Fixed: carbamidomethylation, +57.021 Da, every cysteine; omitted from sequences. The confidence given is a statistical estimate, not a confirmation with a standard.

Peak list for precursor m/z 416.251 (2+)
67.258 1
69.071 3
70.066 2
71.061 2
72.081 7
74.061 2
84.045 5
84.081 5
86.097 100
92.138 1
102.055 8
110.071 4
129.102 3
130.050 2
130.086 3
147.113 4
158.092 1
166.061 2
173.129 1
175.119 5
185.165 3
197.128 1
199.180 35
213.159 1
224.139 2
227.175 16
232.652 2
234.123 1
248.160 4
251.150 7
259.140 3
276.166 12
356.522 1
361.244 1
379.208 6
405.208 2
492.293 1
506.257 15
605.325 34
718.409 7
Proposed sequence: ILVTETR (almost certain, 99%)
Molecular formula: C36H66N10O12 | Calculated monoisotopic mass: 830.4862 Da | Explained intensity: 81% | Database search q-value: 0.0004 | Taxon: Roseburia intestinalis | Observed mass: 830.487 Da
Assigned peaks: 72.081: imm. V, 74.061: imm. T, 84.045: imm. E-H2O, 86.097: imm. L/I, 102.055: imm. E, 158.092: y(1)-NH3+, 175.119: y(1)+, 185.165: int LV-CO, 199.180: a(2)+, 213.159: int LV, 227.175: b(2)+, 259.140: y(2)-NH3+, 276.166: y(2)+, 405.208: y(3)+, 506.257: y(4)+, 605.325: y(5)+, 718.409: y(6)+

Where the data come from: This sample is of Roseburia intestinalis L1-82 origin. Recorded for this sample: strain: L1-82; genome: PRJNA30005; medium: YCFA with 0.5% acetylated galactoglucomannan; time: mid-exponential phase. Digest: trypsin. Instrument: Q Exactive; fragmentation: HCD.